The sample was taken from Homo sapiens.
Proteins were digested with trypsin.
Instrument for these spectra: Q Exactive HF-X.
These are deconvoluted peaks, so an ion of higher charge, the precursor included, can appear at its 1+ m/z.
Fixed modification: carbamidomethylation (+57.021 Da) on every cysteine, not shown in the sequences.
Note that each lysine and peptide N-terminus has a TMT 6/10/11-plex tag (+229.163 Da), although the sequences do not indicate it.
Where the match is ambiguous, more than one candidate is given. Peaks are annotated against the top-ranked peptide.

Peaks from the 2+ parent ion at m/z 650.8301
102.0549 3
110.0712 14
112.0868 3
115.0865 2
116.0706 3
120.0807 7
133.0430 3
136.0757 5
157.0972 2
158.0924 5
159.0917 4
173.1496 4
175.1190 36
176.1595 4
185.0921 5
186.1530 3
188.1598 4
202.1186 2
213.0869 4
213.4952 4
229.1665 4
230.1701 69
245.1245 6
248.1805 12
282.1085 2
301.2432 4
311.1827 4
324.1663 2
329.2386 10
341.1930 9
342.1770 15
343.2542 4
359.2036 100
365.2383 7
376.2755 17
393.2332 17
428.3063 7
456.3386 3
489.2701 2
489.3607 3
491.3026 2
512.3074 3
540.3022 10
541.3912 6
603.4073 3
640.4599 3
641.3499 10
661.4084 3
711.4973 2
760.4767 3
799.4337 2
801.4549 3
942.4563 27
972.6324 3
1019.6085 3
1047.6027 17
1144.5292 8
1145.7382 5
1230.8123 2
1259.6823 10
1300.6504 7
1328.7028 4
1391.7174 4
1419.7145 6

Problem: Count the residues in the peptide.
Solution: Residue count: 8.

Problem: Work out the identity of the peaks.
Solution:
175.12  y(1)+ +R
359.20  y(3)+ +PS
393.23  b(1)+ +Y
540.30  b(2)+ +F
641.35  b(3)+ +T
942.46  b(5)+ +WD
158.09  y(1)-NH3+
245.12  y(2)-NH3+
341.19  y(3)-H2O+
342.18  y(3)-NH3+
365.24  a(1)+
512.31  a(2)+
1300.65  precursor+
157.10  internal PS-CO
185.09  internal PS
213.09  internal DP
112.09  imm R-NH3
120.08  imm F
136.08  imm Y
159.09  imm W
230.17  cleaved tag

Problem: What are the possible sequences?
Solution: YFTWDPSR
Posterior probability: 0.95